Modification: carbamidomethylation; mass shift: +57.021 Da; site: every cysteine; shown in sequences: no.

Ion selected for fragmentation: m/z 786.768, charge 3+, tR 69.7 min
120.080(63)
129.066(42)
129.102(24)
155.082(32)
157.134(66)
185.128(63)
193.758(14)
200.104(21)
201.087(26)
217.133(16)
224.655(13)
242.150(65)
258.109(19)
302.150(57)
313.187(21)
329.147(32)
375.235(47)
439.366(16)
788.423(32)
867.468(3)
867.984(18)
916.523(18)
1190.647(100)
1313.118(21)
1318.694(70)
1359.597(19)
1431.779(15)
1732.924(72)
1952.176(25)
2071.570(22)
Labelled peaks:
  375.235 y3 +LSR
  1190.647 y11
  1318.694 y12 +Q
  1431.779 y13 +L
  1732.924 y16 +GPF
  185.128 b2 +IA
  242.150 b3 +G
  313.187 b4 +A
  157.134 a2
  129.066 internal AG
  155.082 internal GP
  200.104 internal AGA
  201.087 internal AE
  258.109 internal GAE
  302.150 internal GPF
  329.147 internal AGAE
  120.080 immonium F
Candidates, best first:
- IAGAEALGPFLQGFAKPISDLSR	fairly confident, 90%
Monoisotopic mass: 2357.2743 Da
Matched intensity: 77%
Backbone bonds with an ion: 8 of 22
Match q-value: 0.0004
Protein: Phosphate acetyltransferase (pta, S6A3H8)
Precursor neutral mass: 2357.282 Da

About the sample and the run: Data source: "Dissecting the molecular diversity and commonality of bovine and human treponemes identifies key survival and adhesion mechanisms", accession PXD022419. Sample conditions: organism: Treponema pedis; material: cell pellet. Digestion of the proteins employed trypsin. Instrument for these spectra: Q Exactive.